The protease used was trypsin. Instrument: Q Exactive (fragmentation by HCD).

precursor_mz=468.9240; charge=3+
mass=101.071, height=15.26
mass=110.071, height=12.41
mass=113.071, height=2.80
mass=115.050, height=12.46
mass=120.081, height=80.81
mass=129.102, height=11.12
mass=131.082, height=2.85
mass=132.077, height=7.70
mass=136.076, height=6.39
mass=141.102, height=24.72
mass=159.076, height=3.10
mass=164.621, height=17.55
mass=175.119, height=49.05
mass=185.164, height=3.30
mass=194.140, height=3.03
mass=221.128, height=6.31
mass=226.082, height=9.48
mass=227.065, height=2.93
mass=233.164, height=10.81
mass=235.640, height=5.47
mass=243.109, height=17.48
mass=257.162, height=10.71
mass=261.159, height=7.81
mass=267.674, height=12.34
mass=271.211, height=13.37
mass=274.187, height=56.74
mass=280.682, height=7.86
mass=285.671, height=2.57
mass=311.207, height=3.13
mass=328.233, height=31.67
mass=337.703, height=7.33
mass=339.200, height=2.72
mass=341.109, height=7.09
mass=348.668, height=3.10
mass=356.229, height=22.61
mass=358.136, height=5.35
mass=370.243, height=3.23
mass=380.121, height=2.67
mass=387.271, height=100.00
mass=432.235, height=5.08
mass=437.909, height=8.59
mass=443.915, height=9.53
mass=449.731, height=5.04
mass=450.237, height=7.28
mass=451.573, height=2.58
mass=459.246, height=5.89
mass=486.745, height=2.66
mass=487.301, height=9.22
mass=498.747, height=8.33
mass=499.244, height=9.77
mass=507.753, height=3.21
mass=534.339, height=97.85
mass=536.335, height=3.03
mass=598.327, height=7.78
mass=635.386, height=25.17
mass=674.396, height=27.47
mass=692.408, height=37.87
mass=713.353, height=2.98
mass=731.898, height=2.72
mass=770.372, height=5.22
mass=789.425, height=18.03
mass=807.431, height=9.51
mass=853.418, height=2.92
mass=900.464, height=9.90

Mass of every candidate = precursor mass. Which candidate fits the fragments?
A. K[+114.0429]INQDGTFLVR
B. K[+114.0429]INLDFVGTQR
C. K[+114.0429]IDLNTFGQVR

A
Matched b and y ion counts: 14 for A, 3 for B and 3 for C.

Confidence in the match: 99%
Fragment ions: 101.071 immonium Q | 120.081 immonium F | 131.082 GT-CO internal | 159.076 GT internal | 175.119 y1 | 194.140 y3^2 | 233.164 FL-CO internal | 235.640 b3^2 | 243.109 NQ internal | 257.162 y2-NH3 | 261.159 FL internal | 267.674 y4^2 | 274.187 y2 | 328.233 a2 | 337.703 y6-H2O^2 | 339.200 b2-NH3 | 348.668 b5-NH3^2 | 356.229 b2 | 358.136 NQD internal | 370.243 y3-NH3 | 387.271 y3 | 459.246 y8-H2O^2 | 534.339 y4 | 598.327 b4 | 635.386 y5 | 674.396 y6-H2O | 692.408 y6 | 713.353 b5 | 770.372 b6 | 789.425 y7-H2O | 807.431 y7 | 853.418 b7-H2O